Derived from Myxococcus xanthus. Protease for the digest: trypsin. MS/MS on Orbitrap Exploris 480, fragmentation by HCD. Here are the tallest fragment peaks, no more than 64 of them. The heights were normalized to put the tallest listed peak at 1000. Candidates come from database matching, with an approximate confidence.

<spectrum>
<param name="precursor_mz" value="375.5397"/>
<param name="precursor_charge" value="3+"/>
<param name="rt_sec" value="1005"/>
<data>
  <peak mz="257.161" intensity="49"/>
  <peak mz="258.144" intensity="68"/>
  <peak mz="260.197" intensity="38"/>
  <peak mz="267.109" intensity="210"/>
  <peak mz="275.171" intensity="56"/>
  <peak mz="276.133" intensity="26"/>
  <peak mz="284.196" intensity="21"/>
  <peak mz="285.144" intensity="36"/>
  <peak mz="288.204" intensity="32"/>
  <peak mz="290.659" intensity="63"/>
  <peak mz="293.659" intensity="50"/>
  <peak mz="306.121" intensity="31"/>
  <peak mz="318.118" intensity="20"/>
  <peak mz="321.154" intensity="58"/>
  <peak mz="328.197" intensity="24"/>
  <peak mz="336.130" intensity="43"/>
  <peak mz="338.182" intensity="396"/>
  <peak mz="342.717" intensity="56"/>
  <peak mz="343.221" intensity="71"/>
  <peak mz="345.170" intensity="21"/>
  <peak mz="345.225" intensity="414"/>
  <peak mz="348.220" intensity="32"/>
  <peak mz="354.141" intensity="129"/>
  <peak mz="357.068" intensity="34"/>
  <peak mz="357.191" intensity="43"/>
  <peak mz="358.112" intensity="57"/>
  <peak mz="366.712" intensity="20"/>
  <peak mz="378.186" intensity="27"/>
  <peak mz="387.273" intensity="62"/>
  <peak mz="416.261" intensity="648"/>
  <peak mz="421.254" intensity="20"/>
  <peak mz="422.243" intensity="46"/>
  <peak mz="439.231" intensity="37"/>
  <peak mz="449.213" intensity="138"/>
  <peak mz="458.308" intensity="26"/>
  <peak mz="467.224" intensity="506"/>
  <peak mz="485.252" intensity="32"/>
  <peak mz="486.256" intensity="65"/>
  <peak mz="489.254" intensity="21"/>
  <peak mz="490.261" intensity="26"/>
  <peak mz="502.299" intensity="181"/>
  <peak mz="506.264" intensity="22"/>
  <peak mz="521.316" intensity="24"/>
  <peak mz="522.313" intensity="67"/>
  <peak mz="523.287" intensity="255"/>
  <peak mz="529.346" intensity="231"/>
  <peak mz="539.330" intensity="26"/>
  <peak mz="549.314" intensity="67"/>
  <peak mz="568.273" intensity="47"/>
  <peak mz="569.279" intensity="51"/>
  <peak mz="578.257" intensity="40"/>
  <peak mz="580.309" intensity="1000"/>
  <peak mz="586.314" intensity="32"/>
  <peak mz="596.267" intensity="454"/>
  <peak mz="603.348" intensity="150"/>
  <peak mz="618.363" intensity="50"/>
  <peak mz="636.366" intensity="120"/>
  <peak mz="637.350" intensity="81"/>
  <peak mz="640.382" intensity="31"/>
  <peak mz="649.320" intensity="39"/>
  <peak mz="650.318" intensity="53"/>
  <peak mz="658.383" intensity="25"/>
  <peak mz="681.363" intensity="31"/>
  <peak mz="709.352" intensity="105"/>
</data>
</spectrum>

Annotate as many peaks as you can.
y3	345.225
y4	416.261
y5	529.346
y6	658.383
b2	267.109
b3	354.141
b4	467.224
b5	596.267
b6	709.352
y3-NH3	328.197
y6-H2O	640.382
b3-H2O	336.130
b4-H2O	449.213
b5-H2O	578.257
a4	439.231
a5	568.273
internal-LAV	284.196

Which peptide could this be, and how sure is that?
#1 HESLELAVAR	99%